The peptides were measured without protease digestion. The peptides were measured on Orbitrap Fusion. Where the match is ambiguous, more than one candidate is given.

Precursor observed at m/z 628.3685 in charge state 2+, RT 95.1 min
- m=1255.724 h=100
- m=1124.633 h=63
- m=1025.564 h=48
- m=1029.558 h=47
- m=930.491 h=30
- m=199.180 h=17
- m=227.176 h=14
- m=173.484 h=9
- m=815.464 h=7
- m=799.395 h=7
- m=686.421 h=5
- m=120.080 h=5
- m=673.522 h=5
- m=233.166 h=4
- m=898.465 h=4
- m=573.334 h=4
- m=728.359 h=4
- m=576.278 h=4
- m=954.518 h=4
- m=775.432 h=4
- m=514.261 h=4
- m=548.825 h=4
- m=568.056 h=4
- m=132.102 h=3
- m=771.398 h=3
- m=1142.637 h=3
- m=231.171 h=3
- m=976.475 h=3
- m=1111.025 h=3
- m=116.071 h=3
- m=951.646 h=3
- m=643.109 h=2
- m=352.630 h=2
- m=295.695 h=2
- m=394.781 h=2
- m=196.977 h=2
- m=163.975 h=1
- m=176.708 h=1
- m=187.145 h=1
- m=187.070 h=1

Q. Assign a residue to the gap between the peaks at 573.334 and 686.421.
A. The gap is 113.087, which matches leucine or isoleucine (L/I), residue mass 113.084.

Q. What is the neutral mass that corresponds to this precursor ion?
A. M = (m/z − 1.00728) × 2 = 1254.722 Da.

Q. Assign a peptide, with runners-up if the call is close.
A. LLVDELRDAVL (0.99)

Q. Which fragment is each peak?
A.
* 132.102 = y(1)
* 187.070 = internal DA
* 199.180 = a(2)
* 227.176 = b(2)
* 231.171 = y(2)
* 514.261 = internal DELR
* 573.334 = y(5)
* 686.421 = y(6)
* 815.464 = y(7)
* 930.491 = y(8)
* 1025.564 = b(9)
* 1029.558 = y(9)
* 1124.633 = b(10)
* 1142.637 = y(10)
* 1255.724 = precursor

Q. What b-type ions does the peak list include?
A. b2, b9 and b10.